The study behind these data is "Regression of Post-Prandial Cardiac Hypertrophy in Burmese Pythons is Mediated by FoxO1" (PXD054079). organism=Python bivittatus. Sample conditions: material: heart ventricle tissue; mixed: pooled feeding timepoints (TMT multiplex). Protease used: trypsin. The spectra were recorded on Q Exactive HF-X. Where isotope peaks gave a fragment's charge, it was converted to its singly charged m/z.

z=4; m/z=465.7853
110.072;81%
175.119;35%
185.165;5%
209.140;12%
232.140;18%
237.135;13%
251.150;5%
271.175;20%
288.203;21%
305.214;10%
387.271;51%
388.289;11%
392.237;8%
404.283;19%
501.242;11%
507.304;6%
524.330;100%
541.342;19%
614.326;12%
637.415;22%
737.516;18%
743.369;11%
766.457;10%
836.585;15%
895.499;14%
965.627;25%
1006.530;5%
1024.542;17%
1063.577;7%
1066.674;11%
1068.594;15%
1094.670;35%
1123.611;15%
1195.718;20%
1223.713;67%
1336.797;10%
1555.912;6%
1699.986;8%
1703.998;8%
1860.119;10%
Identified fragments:
ion	m/z
y_1 +R	175.12
y_2 +I	288.20
y_3 +V	387.27
y_4 +H	524.33
y_5 +I	637.42
y_6 +E	766.46
y_7 +E	895.50
y_8 +E	1024.54
y_9 +V	1123.61
b_1 +[TMTpro]-K[TMTpro]	737.52
b_2 +V	836.59
b_3 +E	965.63
b_4 +E	1094.67
b_5 +E	1223.71
b_6 +I	1336.80
y_2-NH3	271.18
y_4-NH3	507.30
y_8-H2O	1006.53
a_4	1066.67
a_5	1195.72
parent	1860.12
int. HV-CO	209.14
int. HV	237.14
int. IH	251.15
imm(H)	110.07
whole tag	305.21
Candidate peptides:
- [TMTpro]-K[TMTpro]VEEEIHVIR: 99%
Mods: a TMTpro tag on the N-terminus and a TMTpro tag on K1
Chemical formula: C71[13C]14H144N18[15N]4O23
Calculated monoisotopic mass: 1859.1126 Da
Explained intensity: 81%
Bonds covered: 9 of 9
Protein match: Plectin isoform X1 (LOC103048428, A0A9F3QTW4)
Protein positions: 1449-1458
Measured neutral mass: 1859.112 Da